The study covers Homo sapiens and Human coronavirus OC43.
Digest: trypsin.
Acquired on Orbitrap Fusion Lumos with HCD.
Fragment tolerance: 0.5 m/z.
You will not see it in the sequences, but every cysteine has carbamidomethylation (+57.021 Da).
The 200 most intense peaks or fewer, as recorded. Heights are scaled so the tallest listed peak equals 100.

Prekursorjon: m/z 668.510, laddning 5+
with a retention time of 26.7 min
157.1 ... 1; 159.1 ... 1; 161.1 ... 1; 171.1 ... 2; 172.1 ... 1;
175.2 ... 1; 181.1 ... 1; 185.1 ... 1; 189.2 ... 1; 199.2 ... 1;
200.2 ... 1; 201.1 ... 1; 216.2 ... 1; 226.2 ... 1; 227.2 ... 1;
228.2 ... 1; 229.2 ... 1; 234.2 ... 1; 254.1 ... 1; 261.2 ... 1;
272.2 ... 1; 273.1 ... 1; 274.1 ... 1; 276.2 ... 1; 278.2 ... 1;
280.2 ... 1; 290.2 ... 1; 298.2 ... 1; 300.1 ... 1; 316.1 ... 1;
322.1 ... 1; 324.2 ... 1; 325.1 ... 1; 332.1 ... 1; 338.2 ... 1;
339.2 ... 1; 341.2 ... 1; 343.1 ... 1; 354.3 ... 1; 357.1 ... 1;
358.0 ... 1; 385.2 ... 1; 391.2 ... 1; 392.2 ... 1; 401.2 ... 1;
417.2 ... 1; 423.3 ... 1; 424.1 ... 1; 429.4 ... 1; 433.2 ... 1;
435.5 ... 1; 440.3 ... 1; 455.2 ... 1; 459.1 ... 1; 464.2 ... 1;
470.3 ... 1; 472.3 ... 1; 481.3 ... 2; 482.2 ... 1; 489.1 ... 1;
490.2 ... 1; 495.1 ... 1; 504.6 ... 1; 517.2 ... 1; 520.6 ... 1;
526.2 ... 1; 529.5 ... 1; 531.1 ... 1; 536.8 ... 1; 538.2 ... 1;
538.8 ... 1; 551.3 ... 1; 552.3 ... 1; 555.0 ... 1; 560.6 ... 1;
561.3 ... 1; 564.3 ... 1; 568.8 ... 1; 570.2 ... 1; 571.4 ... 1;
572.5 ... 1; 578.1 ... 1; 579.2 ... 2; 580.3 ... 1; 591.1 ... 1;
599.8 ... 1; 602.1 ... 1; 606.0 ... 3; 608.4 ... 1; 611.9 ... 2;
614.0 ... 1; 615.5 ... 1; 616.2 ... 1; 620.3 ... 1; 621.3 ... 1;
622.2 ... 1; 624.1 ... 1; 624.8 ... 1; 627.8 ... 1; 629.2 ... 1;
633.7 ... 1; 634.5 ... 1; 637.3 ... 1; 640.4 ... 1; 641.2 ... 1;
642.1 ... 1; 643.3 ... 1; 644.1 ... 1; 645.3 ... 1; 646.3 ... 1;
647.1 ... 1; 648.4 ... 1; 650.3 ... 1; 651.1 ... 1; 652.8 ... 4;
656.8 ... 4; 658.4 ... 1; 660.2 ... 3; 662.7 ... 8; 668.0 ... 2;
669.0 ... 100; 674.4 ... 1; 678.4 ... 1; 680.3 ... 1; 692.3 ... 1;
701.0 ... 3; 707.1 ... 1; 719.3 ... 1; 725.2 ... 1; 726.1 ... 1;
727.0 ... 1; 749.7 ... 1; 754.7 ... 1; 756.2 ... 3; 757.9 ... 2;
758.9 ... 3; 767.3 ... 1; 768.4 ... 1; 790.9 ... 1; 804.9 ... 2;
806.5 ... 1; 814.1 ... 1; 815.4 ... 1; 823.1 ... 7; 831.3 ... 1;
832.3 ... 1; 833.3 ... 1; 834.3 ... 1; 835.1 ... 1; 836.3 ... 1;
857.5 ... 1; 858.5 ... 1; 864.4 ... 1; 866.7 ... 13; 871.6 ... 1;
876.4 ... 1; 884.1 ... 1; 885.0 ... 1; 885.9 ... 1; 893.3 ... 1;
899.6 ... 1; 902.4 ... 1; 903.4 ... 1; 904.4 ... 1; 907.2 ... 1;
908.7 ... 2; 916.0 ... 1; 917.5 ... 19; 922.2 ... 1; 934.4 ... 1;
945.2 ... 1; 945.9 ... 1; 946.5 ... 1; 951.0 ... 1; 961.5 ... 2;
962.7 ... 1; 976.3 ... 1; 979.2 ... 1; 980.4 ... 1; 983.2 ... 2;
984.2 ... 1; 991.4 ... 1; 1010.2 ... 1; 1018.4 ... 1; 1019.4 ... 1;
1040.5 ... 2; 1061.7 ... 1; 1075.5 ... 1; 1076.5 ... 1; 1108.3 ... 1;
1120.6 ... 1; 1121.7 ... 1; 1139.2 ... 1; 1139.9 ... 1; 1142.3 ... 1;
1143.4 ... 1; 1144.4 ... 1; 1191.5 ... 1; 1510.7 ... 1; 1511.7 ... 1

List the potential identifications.
YYHSPTNTVHM[Oxidation]YPPEMAPSSAPPSTPPTHK (0.98)

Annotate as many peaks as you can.
ion	m/z
y9^2+	481.3
b4	551.3
y5	579.2
y5 M+1	580.3
y13^2+	652.8
b12^2+	756.2
y8	864.4
y17^2+	866.7
b15-18^2+	908.7
b15^2+	917.5
y9	961.5
b16^2+	983.2